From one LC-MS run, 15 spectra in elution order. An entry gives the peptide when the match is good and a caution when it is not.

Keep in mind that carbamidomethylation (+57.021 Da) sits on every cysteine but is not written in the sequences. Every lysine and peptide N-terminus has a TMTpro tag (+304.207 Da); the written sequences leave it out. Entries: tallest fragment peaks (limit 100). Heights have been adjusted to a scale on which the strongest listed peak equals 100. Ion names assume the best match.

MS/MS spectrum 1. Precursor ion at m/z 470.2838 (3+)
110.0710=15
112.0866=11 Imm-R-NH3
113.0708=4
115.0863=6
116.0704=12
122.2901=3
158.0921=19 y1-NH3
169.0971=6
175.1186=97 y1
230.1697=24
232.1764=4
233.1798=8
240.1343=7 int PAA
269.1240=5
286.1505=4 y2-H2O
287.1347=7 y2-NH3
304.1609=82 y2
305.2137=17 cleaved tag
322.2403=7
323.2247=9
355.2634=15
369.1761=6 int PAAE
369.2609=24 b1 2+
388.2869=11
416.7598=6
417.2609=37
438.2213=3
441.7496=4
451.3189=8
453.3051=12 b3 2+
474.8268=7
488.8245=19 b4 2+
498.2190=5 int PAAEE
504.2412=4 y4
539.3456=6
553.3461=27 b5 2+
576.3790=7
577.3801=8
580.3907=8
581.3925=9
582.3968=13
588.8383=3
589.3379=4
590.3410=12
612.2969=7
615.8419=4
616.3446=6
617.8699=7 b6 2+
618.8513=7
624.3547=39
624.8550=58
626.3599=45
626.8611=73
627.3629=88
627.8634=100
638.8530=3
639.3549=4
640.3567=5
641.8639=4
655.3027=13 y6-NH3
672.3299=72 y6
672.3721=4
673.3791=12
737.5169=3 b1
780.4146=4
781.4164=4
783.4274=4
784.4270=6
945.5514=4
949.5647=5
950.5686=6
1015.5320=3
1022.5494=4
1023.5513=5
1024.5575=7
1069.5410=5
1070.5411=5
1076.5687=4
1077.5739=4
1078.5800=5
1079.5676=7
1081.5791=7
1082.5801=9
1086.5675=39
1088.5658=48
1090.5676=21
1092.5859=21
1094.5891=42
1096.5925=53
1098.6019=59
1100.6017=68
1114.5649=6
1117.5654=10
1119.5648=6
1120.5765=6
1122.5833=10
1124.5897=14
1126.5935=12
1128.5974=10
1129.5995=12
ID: KPAAEER, probability 0.65; or KPAEAER, probability 0.25
More than one peptide fits the precursor and some of the fragments.

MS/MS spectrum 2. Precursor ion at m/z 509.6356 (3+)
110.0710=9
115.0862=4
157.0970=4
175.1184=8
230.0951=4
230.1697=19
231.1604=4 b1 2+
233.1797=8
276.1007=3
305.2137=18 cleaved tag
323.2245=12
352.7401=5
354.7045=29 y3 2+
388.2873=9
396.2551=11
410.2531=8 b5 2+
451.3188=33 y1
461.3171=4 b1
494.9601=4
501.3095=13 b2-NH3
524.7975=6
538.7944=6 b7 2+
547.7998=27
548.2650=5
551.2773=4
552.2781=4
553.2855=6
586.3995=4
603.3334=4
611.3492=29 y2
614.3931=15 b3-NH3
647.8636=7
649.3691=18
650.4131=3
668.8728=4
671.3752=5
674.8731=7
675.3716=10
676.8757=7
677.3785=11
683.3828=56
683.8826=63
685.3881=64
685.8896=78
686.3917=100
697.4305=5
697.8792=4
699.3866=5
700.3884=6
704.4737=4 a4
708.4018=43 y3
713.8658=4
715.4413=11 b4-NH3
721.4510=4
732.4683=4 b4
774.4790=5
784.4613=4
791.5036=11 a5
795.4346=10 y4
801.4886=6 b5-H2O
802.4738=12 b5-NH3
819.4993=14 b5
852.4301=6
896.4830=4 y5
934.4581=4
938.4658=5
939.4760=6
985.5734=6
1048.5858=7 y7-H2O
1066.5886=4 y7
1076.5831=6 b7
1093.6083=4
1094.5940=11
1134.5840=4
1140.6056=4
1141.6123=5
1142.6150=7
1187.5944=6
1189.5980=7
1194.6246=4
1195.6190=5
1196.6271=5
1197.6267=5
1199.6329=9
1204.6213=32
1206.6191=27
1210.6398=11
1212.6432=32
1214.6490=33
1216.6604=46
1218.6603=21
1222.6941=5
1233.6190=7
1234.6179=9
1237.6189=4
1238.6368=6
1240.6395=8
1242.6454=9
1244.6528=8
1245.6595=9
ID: RGLTSPCK, probability 0.99

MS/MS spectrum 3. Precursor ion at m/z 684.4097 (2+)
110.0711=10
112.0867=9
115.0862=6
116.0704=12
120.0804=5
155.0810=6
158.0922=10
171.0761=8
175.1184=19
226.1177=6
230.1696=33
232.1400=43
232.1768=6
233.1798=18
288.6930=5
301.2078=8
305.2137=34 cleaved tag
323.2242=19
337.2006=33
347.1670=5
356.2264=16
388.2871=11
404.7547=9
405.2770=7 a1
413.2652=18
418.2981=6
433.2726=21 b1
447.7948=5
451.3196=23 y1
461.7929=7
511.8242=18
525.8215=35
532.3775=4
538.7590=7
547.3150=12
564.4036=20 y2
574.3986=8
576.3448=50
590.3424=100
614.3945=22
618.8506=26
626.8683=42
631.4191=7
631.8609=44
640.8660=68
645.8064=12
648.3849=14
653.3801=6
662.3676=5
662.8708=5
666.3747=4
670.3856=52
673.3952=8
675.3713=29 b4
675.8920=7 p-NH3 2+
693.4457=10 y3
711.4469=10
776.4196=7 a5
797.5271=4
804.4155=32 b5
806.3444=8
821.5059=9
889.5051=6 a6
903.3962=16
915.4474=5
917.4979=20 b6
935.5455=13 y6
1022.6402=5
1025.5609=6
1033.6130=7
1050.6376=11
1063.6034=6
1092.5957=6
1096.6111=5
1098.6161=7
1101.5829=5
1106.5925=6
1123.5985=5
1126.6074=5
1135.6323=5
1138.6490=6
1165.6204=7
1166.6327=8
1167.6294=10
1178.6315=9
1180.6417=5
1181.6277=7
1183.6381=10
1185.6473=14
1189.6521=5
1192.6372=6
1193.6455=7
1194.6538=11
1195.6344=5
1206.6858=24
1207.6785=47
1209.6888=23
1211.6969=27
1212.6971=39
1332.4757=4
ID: QGANEIK, probability 0.70

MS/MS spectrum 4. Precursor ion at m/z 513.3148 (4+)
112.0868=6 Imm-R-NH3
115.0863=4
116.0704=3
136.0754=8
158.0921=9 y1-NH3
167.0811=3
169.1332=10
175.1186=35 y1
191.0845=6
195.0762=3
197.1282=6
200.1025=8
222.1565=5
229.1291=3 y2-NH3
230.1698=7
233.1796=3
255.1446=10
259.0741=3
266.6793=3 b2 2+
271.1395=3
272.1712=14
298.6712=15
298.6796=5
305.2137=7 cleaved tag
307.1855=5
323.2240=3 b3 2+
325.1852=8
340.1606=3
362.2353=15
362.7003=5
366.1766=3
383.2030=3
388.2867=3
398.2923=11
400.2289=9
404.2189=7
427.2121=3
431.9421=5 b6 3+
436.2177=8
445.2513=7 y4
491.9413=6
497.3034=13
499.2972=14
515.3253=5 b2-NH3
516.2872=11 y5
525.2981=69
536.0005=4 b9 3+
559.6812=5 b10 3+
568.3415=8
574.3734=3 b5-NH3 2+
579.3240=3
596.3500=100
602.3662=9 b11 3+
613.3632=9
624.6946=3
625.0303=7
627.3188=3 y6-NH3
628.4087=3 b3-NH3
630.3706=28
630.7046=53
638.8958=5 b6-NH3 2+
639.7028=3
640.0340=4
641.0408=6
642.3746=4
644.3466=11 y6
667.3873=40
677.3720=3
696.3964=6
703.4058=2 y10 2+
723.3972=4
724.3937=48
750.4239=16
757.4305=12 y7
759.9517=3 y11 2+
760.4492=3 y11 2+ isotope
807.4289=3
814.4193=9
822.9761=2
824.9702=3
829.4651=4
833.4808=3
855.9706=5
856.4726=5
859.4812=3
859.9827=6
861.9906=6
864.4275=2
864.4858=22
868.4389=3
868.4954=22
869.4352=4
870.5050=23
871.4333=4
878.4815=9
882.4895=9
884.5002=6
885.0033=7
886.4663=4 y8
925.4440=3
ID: ARLSKELQAAQAR, probability 0.99
Probably co-isolated: GYAQM[+15.9949]APVQPR [z=3] - y2 = 272.1712 | y3 = 400.2289 | y4 = 499.2972 | b2 = 525.2981 | y5 = 596.3500 | y6 = 667.3873 | b4 = 724.3937 | y7 = 814.4193 | b5 = 871.4333

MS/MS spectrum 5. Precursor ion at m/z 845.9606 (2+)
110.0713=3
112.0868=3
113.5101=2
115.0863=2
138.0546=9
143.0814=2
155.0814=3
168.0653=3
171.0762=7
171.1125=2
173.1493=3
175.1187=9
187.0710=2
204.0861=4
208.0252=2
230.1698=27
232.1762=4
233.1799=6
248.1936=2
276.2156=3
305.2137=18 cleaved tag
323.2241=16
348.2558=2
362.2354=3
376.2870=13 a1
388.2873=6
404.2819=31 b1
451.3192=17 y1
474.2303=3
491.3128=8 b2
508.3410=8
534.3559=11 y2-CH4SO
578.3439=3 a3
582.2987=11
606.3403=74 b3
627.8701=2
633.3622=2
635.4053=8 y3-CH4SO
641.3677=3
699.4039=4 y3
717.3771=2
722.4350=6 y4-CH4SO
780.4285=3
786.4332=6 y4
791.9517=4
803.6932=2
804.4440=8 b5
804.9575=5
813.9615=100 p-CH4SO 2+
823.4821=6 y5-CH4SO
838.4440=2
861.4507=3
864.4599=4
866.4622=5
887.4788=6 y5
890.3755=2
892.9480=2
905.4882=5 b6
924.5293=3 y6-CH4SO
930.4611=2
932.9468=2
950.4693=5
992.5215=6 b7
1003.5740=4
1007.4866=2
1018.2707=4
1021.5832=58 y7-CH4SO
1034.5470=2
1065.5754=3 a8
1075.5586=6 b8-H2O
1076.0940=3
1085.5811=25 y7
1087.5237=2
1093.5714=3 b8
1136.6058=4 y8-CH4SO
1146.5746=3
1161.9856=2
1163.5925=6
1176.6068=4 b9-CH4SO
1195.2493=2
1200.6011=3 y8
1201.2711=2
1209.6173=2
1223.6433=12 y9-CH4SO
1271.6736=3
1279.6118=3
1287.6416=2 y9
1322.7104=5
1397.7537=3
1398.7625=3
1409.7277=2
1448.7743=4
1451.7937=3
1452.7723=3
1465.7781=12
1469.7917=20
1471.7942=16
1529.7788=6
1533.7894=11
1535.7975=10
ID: VSDPTTSTM[+15.9949]K, probability 0.99

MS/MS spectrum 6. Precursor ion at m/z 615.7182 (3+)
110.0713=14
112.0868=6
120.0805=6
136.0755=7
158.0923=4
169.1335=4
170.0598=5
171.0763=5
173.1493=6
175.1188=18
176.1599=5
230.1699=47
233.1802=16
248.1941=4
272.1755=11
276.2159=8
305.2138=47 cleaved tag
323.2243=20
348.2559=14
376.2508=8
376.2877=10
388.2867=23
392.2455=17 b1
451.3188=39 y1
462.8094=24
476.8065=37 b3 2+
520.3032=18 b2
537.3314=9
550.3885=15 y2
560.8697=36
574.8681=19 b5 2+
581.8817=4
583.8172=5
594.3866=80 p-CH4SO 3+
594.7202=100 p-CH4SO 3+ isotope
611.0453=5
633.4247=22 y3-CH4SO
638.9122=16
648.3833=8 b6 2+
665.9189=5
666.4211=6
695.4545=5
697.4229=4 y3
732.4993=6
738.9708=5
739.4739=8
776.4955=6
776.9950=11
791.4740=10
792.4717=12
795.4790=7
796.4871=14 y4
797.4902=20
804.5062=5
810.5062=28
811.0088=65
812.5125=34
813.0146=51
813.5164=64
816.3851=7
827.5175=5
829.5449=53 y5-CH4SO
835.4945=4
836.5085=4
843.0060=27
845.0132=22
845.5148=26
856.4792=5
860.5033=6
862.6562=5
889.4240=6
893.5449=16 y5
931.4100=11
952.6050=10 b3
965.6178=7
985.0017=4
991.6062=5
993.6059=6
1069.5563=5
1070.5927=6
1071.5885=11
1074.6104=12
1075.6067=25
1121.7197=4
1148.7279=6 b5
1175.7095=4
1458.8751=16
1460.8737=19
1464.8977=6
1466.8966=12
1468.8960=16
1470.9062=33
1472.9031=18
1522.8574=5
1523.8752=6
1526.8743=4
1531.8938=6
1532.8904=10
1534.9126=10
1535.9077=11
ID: SQKPVM[+15.9949]VK, probability 0.90

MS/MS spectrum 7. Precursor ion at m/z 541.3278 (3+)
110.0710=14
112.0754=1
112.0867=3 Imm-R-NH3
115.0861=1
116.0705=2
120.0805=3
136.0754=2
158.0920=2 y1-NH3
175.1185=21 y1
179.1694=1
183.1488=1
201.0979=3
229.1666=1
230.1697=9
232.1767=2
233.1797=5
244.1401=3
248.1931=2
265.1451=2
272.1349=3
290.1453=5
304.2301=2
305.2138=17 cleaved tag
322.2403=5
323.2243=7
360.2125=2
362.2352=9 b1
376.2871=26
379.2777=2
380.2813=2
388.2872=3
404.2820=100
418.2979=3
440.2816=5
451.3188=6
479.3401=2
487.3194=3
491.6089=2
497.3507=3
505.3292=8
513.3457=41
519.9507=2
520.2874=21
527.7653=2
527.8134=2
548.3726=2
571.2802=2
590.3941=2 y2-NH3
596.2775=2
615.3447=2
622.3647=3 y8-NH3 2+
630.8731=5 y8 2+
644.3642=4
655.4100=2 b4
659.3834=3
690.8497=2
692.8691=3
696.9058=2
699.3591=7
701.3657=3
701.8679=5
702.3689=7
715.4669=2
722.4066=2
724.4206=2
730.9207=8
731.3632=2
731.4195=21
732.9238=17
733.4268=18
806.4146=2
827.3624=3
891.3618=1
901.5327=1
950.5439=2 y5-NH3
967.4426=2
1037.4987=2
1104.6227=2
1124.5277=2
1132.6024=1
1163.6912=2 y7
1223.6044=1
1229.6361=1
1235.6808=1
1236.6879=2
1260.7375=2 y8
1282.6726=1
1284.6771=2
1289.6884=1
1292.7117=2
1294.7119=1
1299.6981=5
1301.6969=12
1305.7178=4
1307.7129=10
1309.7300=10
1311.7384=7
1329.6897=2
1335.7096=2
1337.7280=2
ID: GPPVSCIKR, probability 0.90

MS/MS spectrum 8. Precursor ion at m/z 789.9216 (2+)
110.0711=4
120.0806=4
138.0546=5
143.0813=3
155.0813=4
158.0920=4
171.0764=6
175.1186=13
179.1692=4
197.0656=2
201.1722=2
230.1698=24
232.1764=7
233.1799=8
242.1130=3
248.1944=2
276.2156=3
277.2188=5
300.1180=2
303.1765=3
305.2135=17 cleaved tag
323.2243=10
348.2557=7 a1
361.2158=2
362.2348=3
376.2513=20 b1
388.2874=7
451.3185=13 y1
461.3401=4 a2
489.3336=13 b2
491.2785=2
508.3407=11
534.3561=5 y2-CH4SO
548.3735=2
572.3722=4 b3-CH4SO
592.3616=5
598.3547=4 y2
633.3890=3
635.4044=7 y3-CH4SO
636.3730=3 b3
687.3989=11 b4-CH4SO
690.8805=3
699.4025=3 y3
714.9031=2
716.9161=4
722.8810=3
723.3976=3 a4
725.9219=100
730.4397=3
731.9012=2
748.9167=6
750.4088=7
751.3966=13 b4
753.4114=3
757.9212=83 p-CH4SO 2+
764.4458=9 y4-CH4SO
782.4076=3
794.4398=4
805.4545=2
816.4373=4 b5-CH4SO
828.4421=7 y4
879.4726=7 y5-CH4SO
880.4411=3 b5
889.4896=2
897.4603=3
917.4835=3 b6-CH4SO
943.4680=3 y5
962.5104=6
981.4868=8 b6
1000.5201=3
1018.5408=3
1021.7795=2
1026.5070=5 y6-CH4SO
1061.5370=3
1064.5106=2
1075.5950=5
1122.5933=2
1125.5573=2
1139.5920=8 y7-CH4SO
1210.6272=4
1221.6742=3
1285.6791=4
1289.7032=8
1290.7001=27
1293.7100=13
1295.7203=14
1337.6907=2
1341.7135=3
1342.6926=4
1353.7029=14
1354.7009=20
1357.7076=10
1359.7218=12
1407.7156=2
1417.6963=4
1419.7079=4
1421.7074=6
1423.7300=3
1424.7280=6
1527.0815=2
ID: ALM[+15.9949]DETM[+15.9949]K, probability 0.90

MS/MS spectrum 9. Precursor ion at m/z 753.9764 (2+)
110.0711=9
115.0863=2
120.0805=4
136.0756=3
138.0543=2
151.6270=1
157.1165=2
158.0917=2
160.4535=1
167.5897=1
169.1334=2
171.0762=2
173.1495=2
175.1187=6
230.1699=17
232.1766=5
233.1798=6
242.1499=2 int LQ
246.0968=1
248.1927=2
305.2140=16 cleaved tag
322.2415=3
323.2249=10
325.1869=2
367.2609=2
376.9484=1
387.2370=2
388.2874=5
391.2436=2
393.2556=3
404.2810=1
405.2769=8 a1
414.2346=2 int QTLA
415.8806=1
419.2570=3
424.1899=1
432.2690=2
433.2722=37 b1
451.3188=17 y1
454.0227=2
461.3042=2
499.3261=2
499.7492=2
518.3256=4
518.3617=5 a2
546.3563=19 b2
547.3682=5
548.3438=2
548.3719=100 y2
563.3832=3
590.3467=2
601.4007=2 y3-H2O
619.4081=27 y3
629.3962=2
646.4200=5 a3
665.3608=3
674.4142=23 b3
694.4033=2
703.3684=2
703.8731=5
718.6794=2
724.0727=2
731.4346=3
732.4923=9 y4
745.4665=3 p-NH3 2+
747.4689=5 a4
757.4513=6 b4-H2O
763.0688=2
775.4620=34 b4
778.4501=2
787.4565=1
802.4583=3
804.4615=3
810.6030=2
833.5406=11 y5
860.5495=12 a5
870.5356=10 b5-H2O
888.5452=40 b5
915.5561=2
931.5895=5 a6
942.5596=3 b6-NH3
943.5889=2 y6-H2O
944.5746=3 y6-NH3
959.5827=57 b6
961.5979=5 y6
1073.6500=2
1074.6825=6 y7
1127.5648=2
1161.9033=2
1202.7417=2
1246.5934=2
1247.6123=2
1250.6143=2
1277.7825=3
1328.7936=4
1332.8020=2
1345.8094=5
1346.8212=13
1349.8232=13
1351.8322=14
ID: QLQTLAPK, probability 0.99

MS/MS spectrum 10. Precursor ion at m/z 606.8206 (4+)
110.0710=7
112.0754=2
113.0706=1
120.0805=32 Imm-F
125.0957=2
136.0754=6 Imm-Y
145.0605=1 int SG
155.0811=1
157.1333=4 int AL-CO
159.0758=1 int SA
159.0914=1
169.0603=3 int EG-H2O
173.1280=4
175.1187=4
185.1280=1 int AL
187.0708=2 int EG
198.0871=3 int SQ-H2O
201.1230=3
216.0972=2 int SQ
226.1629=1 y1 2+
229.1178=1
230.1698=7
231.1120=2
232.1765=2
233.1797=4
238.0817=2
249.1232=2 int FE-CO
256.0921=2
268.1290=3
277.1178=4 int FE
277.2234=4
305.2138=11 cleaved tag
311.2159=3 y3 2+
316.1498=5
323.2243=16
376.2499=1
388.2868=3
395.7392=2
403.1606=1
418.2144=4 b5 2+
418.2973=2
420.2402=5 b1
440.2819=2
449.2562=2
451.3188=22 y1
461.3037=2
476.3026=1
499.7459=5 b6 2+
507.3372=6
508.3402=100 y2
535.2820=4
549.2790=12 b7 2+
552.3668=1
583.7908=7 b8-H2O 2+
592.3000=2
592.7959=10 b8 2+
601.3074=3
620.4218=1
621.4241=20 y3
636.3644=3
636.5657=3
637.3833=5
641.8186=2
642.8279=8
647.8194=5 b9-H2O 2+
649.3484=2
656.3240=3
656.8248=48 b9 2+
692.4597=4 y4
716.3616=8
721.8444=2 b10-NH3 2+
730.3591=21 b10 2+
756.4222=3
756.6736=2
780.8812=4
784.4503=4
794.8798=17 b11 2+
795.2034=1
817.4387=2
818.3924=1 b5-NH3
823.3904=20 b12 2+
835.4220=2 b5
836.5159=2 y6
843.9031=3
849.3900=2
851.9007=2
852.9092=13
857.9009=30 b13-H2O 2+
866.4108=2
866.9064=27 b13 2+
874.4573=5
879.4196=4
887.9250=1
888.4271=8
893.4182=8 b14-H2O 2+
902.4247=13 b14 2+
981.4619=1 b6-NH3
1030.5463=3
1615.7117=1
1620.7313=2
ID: DSGRDYVSQFEGSALGK, probability 0.99

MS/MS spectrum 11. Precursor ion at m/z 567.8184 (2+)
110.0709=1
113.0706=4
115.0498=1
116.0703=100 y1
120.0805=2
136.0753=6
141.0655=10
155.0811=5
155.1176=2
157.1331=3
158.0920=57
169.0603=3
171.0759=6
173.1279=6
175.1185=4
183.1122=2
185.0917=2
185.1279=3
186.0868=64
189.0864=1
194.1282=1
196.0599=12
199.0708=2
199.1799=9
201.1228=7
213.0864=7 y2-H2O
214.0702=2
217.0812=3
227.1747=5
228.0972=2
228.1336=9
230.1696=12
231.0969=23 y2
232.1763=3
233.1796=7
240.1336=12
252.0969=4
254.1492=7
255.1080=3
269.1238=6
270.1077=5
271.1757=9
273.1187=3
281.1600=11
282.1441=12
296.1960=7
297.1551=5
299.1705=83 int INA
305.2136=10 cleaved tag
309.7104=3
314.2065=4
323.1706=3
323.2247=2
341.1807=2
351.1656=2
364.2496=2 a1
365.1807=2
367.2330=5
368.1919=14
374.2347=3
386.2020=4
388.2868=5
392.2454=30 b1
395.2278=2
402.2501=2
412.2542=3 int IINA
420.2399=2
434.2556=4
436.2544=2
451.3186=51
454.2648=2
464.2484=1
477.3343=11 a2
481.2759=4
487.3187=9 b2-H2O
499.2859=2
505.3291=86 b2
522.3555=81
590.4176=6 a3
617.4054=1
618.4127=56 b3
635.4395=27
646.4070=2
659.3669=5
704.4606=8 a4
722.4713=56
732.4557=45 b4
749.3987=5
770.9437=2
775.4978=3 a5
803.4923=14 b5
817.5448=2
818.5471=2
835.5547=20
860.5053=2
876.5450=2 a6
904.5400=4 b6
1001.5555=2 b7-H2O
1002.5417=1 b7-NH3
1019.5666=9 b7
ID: SIINATDP, probability 0.99

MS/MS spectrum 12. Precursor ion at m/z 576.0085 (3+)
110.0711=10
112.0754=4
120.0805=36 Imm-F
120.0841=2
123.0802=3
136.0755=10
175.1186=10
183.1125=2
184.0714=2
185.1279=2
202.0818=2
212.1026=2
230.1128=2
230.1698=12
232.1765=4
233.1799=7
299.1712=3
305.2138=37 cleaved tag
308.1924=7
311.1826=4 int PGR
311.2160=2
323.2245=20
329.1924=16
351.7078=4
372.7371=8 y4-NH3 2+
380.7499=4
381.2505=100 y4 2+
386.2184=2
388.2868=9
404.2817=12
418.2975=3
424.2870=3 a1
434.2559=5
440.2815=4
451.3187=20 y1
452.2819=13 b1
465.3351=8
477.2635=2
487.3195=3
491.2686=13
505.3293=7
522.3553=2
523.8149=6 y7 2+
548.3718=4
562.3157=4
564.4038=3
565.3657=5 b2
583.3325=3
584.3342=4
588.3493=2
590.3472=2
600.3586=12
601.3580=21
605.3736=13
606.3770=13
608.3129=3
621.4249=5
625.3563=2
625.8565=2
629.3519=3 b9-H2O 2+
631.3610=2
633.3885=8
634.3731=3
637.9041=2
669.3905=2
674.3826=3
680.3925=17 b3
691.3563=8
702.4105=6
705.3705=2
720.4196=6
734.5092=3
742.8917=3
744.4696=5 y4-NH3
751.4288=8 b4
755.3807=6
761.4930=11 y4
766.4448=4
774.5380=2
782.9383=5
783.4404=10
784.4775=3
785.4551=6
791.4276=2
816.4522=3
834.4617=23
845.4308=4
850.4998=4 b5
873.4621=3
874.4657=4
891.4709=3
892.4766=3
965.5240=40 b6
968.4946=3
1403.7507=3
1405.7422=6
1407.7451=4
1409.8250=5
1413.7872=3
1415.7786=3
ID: FLDAVDPGRK, probability 0.99

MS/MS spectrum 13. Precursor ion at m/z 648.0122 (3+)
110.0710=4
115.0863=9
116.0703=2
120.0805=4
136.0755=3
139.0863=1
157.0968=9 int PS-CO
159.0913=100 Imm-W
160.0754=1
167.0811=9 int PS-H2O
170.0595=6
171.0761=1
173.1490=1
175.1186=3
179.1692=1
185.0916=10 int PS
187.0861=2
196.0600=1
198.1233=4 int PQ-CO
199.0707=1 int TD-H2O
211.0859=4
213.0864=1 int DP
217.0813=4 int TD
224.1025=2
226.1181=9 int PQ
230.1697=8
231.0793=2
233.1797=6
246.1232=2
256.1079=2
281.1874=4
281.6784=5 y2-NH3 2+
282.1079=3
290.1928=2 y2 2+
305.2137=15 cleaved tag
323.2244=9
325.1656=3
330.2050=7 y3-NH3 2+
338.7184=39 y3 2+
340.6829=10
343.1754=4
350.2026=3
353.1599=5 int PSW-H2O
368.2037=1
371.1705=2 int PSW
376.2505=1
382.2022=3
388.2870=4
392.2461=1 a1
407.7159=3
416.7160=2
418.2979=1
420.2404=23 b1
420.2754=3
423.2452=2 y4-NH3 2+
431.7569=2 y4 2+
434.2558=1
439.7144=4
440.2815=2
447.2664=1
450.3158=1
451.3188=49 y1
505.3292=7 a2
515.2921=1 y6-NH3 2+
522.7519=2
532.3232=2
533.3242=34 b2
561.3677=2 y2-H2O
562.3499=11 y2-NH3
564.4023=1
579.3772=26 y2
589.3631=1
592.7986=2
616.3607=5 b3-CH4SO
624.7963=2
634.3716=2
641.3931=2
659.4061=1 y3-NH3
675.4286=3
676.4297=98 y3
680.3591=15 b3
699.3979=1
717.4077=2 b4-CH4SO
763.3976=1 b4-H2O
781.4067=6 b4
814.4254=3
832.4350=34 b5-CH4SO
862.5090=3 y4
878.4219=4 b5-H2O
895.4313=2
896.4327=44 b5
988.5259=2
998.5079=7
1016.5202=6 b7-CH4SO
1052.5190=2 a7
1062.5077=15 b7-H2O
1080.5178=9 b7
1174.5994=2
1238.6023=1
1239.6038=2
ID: DIM[+15.9949]TDPSWPQK, probability 0.99

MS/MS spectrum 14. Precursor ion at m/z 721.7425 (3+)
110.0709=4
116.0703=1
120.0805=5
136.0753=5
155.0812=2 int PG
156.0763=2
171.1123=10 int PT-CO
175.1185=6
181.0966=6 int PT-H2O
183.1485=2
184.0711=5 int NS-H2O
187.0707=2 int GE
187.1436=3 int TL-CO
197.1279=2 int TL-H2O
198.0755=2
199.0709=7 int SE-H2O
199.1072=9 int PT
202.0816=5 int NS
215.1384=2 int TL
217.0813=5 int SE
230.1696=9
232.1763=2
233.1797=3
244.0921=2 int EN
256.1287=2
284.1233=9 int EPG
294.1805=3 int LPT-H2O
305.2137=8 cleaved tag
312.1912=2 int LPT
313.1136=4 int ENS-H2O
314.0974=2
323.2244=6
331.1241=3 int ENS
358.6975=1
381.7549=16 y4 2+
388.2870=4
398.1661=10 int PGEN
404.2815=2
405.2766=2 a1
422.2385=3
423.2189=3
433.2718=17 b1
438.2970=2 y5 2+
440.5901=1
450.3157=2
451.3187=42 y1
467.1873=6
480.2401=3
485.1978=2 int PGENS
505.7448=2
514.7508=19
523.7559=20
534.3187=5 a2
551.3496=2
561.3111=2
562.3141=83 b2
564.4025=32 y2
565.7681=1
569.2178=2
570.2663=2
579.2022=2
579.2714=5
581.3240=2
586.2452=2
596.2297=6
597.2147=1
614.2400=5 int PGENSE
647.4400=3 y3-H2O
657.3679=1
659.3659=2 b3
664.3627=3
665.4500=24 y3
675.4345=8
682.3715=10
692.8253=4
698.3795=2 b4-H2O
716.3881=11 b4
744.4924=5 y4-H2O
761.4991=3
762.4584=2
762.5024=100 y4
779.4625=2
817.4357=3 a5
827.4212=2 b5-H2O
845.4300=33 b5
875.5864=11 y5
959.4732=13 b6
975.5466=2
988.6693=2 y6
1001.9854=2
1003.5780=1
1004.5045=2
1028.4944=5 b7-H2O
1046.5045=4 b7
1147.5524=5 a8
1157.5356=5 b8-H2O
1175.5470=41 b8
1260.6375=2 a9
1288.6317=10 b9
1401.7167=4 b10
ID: QEPGENSEILPTLK, probability 0.99

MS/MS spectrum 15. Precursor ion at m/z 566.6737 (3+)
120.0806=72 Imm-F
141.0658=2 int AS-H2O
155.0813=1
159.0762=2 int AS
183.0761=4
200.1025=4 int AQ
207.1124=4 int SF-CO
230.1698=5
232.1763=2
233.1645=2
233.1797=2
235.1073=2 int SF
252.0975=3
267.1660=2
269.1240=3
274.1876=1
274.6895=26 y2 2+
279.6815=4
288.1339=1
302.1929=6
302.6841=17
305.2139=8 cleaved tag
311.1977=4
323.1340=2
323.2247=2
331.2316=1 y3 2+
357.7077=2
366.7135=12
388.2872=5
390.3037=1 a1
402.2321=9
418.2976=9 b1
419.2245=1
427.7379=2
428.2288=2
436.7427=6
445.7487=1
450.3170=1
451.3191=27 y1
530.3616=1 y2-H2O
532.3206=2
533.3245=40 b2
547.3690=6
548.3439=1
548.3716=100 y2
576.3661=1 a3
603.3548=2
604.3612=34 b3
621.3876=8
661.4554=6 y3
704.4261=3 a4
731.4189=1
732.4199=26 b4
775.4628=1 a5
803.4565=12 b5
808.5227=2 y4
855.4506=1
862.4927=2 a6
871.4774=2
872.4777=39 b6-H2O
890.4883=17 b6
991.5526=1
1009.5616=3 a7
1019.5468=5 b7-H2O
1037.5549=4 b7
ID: LDAQASFLPK, probability 0.99

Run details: The sample originates from Homo sapiens. The digestion used trypsin. Which instrument and fragmentation? Orbitrap Exploris 480 and HCD.